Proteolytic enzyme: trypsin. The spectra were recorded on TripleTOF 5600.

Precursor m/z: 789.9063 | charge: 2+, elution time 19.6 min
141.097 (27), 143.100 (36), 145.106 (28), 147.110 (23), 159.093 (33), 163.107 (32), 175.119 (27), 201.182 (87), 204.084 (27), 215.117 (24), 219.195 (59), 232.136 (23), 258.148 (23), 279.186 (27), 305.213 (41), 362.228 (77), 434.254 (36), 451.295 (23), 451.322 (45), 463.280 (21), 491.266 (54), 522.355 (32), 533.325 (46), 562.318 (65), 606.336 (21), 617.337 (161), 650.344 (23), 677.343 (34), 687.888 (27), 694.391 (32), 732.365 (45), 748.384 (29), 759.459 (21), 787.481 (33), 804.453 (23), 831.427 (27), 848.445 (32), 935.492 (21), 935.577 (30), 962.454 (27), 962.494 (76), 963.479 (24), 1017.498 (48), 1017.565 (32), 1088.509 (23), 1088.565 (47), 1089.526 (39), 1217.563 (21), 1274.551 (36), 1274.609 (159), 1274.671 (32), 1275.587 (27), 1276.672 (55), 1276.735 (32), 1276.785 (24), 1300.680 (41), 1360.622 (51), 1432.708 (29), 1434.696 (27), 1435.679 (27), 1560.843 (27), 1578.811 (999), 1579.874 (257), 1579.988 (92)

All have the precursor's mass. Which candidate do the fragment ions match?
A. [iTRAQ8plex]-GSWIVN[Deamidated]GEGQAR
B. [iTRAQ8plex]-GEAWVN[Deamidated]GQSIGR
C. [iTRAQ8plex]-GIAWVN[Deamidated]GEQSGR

Option B, [iTRAQ8plex]-GEAWVN[Deamidated]GQSIGR. For the b and y ions, the match counts are 2 for A, 11 for B and 3 for C.

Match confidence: 0.99
Marked peaks:
mz,ion
159.093,W immonium
175.119,y1
215.117,y2-NH3
232.136,y2
305.213,tag ion
362.228,b1
463.280,a2
562.318,b3
617.337,y6
732.365,y7
748.384,b4
831.427,y8
962.494,b6
1017.498,y9
1088.565,y10
1217.563,b9-NH3
1578.811,prec